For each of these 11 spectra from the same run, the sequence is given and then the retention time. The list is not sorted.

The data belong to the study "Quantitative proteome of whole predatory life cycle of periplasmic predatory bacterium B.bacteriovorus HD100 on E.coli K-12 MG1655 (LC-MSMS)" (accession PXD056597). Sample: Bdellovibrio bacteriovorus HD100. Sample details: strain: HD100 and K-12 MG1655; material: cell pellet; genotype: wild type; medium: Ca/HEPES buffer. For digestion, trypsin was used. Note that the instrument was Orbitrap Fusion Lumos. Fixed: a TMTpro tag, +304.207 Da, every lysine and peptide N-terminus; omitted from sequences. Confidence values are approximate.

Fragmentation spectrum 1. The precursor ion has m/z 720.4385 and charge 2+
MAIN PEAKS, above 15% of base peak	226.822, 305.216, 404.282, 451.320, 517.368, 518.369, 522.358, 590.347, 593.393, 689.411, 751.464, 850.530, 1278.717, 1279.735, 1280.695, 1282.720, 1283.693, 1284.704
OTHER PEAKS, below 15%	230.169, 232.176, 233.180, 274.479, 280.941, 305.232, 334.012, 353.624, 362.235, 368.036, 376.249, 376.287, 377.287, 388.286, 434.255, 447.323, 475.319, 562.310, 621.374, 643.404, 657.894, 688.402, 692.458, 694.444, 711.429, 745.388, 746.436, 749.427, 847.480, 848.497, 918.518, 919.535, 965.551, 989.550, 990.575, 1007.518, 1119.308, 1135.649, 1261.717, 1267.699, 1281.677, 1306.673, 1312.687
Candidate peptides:
  GLDVGTAAK	99%
Fragment ions: y1 (451.320) | y2 (522.358) | y3 (593.393) | y4 (694.444) | y5 (751.464) | y6 (850.530) | y7 (965.551) | b1 (362.235) | b2 (475.319) | b3 (590.347) | b4 (689.411) | b5 (746.436) | b6 (847.480) | b7 (918.518) | b8 (989.550) | a2 (447.323) | prec-H2O^2+ (711.429) | whole tag (305.216)
Retention time: 53.3 min

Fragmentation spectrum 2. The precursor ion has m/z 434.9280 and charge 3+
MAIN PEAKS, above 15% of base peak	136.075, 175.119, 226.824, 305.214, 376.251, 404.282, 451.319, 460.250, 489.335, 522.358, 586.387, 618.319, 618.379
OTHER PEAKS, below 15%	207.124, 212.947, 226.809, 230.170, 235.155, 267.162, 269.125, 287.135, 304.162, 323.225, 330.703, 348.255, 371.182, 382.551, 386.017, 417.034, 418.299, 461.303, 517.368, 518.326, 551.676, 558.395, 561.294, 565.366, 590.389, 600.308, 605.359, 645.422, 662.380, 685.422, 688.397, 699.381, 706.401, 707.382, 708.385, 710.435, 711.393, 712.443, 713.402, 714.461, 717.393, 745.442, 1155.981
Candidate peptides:
  APLVGTGVER	99%
Fragment ions: y1 (175.119) | y2 (304.162) | y4 (460.250) | y5 (561.294) | y6 (618.319) | y7 (717.393) | b1 (376.251) | b3 (586.387) | y2-NH3 (287.135) | y6-H2O (600.308) | y7-H2O (699.381) | a1 (348.255) | a3 (558.395) | whole tag (305.214)
Retention time: 52.2 min

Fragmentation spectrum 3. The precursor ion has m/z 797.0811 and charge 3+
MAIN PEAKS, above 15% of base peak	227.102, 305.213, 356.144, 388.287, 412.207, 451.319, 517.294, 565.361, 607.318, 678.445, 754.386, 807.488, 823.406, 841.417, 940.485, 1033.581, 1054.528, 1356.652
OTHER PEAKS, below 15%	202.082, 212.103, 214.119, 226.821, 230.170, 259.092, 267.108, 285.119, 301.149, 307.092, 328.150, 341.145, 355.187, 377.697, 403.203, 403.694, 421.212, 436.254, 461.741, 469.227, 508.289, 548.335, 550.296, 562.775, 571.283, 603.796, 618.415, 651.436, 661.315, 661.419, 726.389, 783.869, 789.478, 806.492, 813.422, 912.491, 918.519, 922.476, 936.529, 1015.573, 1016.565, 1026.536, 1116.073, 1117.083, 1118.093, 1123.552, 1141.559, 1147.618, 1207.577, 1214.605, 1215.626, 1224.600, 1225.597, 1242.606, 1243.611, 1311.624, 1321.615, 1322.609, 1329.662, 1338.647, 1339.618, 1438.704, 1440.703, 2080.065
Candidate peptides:
  MNGFSVNSTNPEEINK	99%
Fragment ions: y1 (451.319) | y2 (565.361) | y3 (678.445) | y4 (807.488) | y5 (936.529) | y6 (1033.581) | y6^2+ (517.294) | y7 (1147.618) | b1 (436.254) | b2 (550.296) | b3 (607.318) | b4 (754.386) | b5 (841.417) | b6 (940.485) | b7 (1054.528) | b8 (1141.559) | b9 (1242.606) | b10 (1356.652) | y2-NH3 (548.335) | y3-NH3 (661.419) | y4-H2O (789.478) | y5-H2O (918.519) | y6-H2O (1015.573) | y6-H2O^2+ (508.289) | b5-H2O (823.406) | b6-H2O (922.476) | b8-H2O (1123.552) | b9-H2O (1224.600) | b10-H2O (1338.647) | b10-NH3 (1339.618) | a4 (726.389) | a5 (813.422) | a6 (912.491) | a7 (1026.536) | a9 (1214.605) | NS internal (202.082) | NP internal (212.103) | VN internal (214.119) | PE internal (227.102) | EE internal (259.092) | SVN internal (301.149) | NPE internal (341.145) | PEE internal (356.144) | PEEI internal (469.227) | whole tag (305.213) | b9-H2O 13C (1225.597) | b9 13C (1243.611)
Retention time: 65.2 min

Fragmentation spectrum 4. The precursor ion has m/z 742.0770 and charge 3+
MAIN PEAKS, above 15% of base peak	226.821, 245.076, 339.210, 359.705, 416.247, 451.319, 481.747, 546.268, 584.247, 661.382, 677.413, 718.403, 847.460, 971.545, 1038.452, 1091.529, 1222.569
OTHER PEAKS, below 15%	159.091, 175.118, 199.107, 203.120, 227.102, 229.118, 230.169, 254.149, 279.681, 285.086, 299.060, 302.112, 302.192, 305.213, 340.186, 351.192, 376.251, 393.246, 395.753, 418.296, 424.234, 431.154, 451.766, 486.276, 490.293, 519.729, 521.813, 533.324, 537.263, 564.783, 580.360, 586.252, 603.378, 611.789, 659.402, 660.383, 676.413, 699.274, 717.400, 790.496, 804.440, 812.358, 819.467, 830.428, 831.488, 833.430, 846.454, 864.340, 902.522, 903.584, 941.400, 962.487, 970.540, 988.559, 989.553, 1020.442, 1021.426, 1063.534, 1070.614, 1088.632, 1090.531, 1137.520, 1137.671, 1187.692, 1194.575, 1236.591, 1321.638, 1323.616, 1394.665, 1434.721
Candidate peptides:
  LDQWDEMVLLPEK	99%
Fragment ions: y1 (451.319) | y2 (580.360) | y3 (677.413) | y3^2+ (339.210) | y4 (790.496) | y4^2+ (395.753) | y5 (903.584) | y11^2+ (846.454) | b1 (418.296) | b2 (533.324) | b3 (661.382) | b4 (847.460) | b5 (962.487) | b6 (1091.529) | b7 (1222.569) | b8 (1321.638) | b9 (1434.721) | y3-H2O (659.402) | y3-NH3 (660.383) | b4-NH3 (830.428) | a4 (819.467) | a6 (1063.534) | a7 (1194.575) | LPE internal (340.186) | WDE internal (431.154) | imm. W (159.091) | whole tag (305.213)
Probable second peptide in the scan: ANLDLASVVPELDMYDR [z=3] - y1 (175.118) | b2 (490.293) | y4 (584.247) | b3 (603.378) | y5 (699.274) | b4 (718.403) | y6 (812.358) | b5 (831.488) | b6 (902.522) | y7 (941.400) | b7 (989.553) | y8 (1038.452) | y9 (1137.520) | b9 (1187.692) | y10 (1236.591) | y11 (1323.616) | y12 (1394.665)
Retention time: 88.5 min

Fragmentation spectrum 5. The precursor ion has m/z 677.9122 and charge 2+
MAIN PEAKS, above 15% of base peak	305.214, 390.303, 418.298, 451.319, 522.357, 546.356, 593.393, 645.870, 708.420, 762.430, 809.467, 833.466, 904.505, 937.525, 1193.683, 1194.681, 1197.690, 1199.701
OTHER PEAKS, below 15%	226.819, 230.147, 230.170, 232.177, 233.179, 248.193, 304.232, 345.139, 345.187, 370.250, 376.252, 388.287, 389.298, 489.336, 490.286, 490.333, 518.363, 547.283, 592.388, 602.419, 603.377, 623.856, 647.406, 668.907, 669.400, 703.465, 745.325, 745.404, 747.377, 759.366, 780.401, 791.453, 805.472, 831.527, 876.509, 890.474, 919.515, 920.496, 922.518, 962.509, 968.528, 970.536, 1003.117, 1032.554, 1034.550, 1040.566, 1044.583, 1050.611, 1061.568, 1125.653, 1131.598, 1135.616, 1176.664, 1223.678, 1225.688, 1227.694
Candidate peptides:
  LQTDAAK	99%
Fragment ions: y1 (451.319) | y2 (522.357) | y3 (593.393) | y4 (708.420) | y5 (809.467) | y6 (937.525) | b1 (418.298) | b2 (546.356) | b3 (647.406) | b4 (762.430) | b5 (833.466) | b6 (904.505) | y5-H2O (791.453) | y6-H2O (919.515) | y6-NH3 (920.496) | b4-NH3 (745.404) | a1 (390.303) | a2 (518.363) | a5 (805.472) | a6 (876.509) | prec-H2O^2+ (668.907) | prec-NH3^2+ (669.400) | QTD internal (345.139) | whole tag (305.214)
Retention time: 45.1 min

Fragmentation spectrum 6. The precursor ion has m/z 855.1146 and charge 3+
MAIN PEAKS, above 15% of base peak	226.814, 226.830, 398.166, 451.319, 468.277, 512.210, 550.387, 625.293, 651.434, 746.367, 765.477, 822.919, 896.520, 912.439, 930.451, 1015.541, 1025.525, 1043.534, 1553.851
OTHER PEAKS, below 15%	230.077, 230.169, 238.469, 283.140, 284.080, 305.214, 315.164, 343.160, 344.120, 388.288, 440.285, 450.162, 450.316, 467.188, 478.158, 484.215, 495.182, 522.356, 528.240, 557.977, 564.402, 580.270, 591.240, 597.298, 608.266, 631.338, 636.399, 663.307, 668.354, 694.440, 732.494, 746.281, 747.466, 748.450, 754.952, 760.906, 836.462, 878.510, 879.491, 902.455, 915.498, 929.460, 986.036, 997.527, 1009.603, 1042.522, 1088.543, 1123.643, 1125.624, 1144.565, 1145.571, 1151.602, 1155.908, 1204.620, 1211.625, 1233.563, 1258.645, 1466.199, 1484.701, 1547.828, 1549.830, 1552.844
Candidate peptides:
  YYDPSIPANDNLMNTVK	99%
Fragment ions: y1 (451.319) | y2 (550.387) | y3 (651.434) | y4 (765.477) | y5 (896.520) | y6 (1009.603) | y7 (1123.643) | y11^2+ (760.906) | b1 (468.277) | b2 (631.338) | b3 (746.367) | b5 (930.451) | b6 (1043.534) | b8 (1211.625) | y4-H2O (747.466) | y4-NH3 (748.450) | y5-H2O (878.510) | y5-NH3 (879.491) | b5-H2O (912.439) | b6-H2O (1025.525) | a1 (440.285) | a5 (902.455) | a6 (1015.541) | ND internal (230.077) | PAN internal (283.140) | NTV internal (315.164) | DNL internal (343.160) | NDN internal (344.120) | PAND internal (398.166) | PANDN internal (512.210) | PANDNL internal (625.293) | whole tag (305.214)
Retention time: 76.0 min

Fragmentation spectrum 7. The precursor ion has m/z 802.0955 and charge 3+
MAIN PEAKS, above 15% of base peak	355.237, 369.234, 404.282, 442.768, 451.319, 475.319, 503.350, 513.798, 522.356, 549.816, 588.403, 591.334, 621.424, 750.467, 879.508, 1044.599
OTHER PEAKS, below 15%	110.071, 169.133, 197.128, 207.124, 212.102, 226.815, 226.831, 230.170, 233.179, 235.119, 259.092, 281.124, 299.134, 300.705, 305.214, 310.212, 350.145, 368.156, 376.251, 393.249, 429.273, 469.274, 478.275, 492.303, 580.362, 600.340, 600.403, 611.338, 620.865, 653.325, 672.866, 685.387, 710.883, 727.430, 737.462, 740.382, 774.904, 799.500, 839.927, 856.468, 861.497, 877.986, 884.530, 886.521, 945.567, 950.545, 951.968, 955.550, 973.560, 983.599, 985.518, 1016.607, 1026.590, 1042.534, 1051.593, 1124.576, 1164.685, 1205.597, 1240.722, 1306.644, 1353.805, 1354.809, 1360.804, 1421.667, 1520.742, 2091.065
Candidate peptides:
  VVPHFVDTYGEEFEK	99%
Fragment ions: y1 (451.319) | y2 (580.362) | y3 (727.430) | y4 (856.468) | y5 (985.518) | y6 (1042.534) | y7 (1205.597) | y8 (1306.644) | y9 (1421.667) | y10 (1520.742) | b1 (404.282) | b2 (503.350) | b3 (600.403) | b4 (737.462) | b4^2+ (369.234) | b5 (884.530) | b5^2+ (442.768) | b6 (983.599) | b6^2+ (492.303) | b7^2+ (549.816) | b8^2+ (600.340) | b11^2+ (774.904) | b8-H2O^2+ (591.334) | b9-H2O^2+ (672.866) | imm. H (110.071) | whole tag (305.214)
Retention time: 76.4 min

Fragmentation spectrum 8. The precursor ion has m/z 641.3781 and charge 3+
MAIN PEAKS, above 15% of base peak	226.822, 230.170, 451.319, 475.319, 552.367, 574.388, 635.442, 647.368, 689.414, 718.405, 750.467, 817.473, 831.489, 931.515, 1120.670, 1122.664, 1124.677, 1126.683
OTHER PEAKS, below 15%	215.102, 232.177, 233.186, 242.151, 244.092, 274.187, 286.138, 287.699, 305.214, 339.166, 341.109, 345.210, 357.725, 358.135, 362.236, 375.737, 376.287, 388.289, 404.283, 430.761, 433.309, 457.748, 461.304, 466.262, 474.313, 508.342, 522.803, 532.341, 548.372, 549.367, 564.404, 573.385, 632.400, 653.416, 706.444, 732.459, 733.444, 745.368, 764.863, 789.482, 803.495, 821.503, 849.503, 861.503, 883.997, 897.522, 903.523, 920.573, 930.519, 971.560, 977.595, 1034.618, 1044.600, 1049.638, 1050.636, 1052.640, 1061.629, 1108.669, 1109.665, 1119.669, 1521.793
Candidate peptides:
  VAVDQNLQPTTK	99%
Fragment ions: y1 (451.319) | y2 (552.367) | y3 (653.416) | y4 (750.467) | y4^2+ (375.737) | b1 (404.283) | b2 (475.319) | b3 (574.388) | b4 (689.414) | b5 (817.473) | b6 (931.515) | b7 (1044.600) | y1-H2O (433.309) | y4-H2O (732.459) | y4-NH3 (733.444) | y5-NH3 (861.503) | y5-H2O^2+ (430.761) | a1 (376.287) | a5 (789.482) | a6 (903.523) | AVD internal (286.138) | DQN internal (358.135) | whole tag (305.214)
Retention time: 55.5 min

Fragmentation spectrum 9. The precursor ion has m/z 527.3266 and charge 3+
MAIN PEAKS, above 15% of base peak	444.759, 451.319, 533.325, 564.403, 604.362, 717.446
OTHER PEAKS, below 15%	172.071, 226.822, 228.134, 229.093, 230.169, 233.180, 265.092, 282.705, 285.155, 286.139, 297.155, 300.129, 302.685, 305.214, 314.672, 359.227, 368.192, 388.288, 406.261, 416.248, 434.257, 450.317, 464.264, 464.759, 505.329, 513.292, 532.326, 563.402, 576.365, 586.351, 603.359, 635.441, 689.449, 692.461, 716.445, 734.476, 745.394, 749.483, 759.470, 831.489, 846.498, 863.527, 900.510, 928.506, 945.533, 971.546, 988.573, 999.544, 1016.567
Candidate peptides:
  EVAINGGALK	99%
Fragment ions: y1 (451.319) | y2 (564.403) | y2^2+ (282.705) | y3 (635.441) | y4 (692.461) | y5 (749.483) | y6 (863.527) | b1 (434.257) | b2 (533.325) | b3 (604.362) | b4 (717.446) | b5 (831.489) | b7 (945.533) | b8 (1016.567) | y6-NH3 (846.498) | b3-H2O (586.351) | b7-NH3 (928.506) | b8-NH3 (999.544) | a1 (406.261) | a2 (505.329) | a3 (576.365) | a4 (689.449) | a8 (988.573) | NG internal (172.071) | IN internal (228.134) | NGG internal (229.093) | ING internal (285.155) | NGGA internal (300.129) | whole tag (305.214)
Retention time: 59.9 min

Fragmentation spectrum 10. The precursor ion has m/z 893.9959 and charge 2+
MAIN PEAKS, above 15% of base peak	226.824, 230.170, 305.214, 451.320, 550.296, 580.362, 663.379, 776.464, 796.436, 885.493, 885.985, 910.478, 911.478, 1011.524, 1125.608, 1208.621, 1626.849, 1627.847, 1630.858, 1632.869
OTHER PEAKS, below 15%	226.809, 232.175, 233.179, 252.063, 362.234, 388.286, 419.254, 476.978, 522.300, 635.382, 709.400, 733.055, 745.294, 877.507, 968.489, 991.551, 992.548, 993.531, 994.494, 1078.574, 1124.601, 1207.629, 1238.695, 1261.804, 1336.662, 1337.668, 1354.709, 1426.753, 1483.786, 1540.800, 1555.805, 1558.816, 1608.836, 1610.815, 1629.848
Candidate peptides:
  GGMILTNSEEK	99%
Fragment ions: y1 (451.320) | y2 (580.362) | y3 (709.400) | y4 (796.436) | y5 (910.478) | y6 (1011.524) | y7 (1124.601) | b1 (362.234) | b2 (419.254) | b3 (550.296) | b4 (663.379) | b5 (776.464) | b6 (877.507) | b7 (991.551) | b8 (1078.574) | b9 (1207.629) | b10 (1336.662) | y6-NH3 (994.494) | a3 (522.300) | a4 (635.382) | prec-NH3^2+ (885.493) | whole tag (305.214) | y5 13C (911.478) | b7 13C (992.548)
Retention time: 58.6 min

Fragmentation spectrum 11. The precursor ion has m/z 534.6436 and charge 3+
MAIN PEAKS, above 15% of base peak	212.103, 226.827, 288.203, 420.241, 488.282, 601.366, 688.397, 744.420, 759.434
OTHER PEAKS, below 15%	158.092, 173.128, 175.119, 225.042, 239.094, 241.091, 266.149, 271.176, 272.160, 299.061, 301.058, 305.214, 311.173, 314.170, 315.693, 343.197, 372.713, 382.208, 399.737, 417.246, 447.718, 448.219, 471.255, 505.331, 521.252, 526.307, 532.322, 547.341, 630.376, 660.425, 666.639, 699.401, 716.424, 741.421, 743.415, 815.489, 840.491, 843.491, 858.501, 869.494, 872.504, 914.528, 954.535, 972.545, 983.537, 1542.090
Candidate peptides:
  DLPNVASLAELR	99%
Fragment ions: y1 (175.119) | y2 (288.203) | y3 (417.246) | y4 (488.282) | y5 (601.366) | y6 (688.397) | y7 (759.434) | y8 (858.501) | y9 (972.545) | b1 (420.241) | b3 (630.376) | b4 (744.420) | b5 (843.491) | b6 (914.528) | y1-NH3 (158.092) | y2-NH3 (271.176) | y4-NH3 (471.255) | y7-H2O (741.421) | y8-H2O (840.491) | y9-H2O (954.535) | b7-H2O (983.537) | a2 (505.331) | a4 (716.424) | a5 (815.489) | PN internal (212.103) | ASL internal (272.160) | PNV internal (311.173) | LAE internal (314.170) | ASLA internal (343.197) | PNVA internal (382.208) | whole tag (305.214)
Retention time: 82.0 min